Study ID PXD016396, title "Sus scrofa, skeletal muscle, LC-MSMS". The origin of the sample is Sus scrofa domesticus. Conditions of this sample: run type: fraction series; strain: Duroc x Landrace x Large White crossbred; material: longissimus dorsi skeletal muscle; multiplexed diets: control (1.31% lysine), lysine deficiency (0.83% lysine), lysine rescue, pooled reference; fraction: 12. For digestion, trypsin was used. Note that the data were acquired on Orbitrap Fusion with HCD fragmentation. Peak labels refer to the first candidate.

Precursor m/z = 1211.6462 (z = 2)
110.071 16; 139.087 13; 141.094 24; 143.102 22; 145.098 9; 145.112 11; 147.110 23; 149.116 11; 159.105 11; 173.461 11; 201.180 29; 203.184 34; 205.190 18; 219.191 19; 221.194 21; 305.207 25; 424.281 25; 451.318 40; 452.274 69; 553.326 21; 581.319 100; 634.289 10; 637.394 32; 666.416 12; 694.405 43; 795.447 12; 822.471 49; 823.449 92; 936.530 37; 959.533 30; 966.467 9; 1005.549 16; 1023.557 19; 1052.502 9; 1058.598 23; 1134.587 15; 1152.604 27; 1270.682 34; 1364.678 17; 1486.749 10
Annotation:
y1 +K[iTRAQ8plex]	451.318
y2 +W	637.394
y4 +GQ	822.471
y5 +H	959.533
y6 +V	1058.598
y8 +PD	1270.682
y10 +SE	1486.749
b1 +[iTRAQ8plex]-F	452.274
b2 +E	581.319
b3 +I	694.405
b4 +E	823.449
b5 +L	936.530
b6 +S	1023.557
b7 +E	1152.604
b9 +PD	1364.678
b6-H2O	1005.549
b7-H2O	1134.587
a1	424.281
a2	553.326
a3	666.416
a4	795.447
internal PDVHGQ	634.289
H immonium	110.071
Ranked matches:
- [iTRAQ8plex]-FEIELSEPDVHGQWK[iTRAQ8plex], firm, 99%
Elemental formula: C97[13C]14H168N26[15N]2O32; Monoisotopic mass: 2421.2790 Da; Precursor error: -0.5 ppm; Explained intensity: 71%; Backbone bonds with an ion: 12 of 14; Measured neutral mass: 2421.278 Da; Order taken from the database: P8-D9, G12-Q13